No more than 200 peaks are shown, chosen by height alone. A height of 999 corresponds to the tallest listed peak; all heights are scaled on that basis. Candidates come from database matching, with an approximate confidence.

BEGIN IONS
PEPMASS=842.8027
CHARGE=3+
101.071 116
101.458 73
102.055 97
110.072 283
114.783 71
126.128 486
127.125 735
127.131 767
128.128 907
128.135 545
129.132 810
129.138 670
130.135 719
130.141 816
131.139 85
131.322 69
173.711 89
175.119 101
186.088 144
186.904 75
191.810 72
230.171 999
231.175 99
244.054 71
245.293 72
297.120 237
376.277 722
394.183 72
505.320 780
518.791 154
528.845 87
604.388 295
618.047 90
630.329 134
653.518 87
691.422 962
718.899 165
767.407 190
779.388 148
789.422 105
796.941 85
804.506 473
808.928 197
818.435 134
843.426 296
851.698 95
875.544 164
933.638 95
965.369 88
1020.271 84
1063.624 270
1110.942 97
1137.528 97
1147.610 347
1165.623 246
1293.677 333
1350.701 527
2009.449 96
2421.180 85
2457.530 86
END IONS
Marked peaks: 376.277: y1 +K[+229.1629] | 505.320: y2 +E | 604.388: y3 +V | 691.422: y4 +S | 804.506: y5 +L | 875.544: y6 +A | 1063.624: y8 +ST | 518.791: b8²⁺ | 1165.623: b9 +E | 1293.677: b10 +Q | 1350.701: b11 +G | 297.120: b3-H2O | 1147.610: b9-H2O | 767.407: b13-NH3²⁺ | 102.055: a1 | 186.088: int. GQ | 101.071: Imm-Q | 110.072: Imm-H | 230.171: tag ion | 126.128: reporter ion | 127.125: reporter ion | 127.131: reporter ion | 128.128: reporter ion | 128.135: reporter ion | 129.132: reporter ion | 129.138: reporter ion | 130.135: reporter ion | 130.141: reporter ion | 131.139: reporter ion | 231.175: tag ion iso1
Candidate sequences:
* EGQGLGK[+229.1629]HEQGLSTALSVEK[+229.1629] [0.99]
Modified residues: a TMT 6/10/11-plex tag on K7 and a TMT 6/10/11-plex tag on K20
Elemental formula: C103[13C]8H186N28[15N]2O36
Theoretical neutral mass: 2525.3855 Da
Precursor mass error: +0.3 ppm
Share of listed intensity explained: 82%
Protein: Splicing factor 45 (RBM17, Q96I25)
Position in protein: 250-269
Protein's organism: Homo sapiens
Observed mass: 2525.386 Da

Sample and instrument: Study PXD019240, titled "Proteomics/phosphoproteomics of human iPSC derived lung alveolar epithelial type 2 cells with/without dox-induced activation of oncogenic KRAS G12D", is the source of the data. Species: Homo sapiens. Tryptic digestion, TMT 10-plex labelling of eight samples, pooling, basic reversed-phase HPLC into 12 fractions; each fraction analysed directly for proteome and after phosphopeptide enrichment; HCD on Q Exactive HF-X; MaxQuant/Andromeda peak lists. Sample details: strain: iPSC line with NKX2-1 GFP and SFTPC tdTomato reporters; material: iPSC-derived alveolar epithelial type 2 cells; genotype: doxycycline-inducible KRAS G12D in AAVS1; extract: whole proteome; tmt mix: doxycycline vs vehicle. Enzyme: trypsin. Run on Q Exactive HF-X. The software merged each recognised isotope cluster into one peak at charge 1.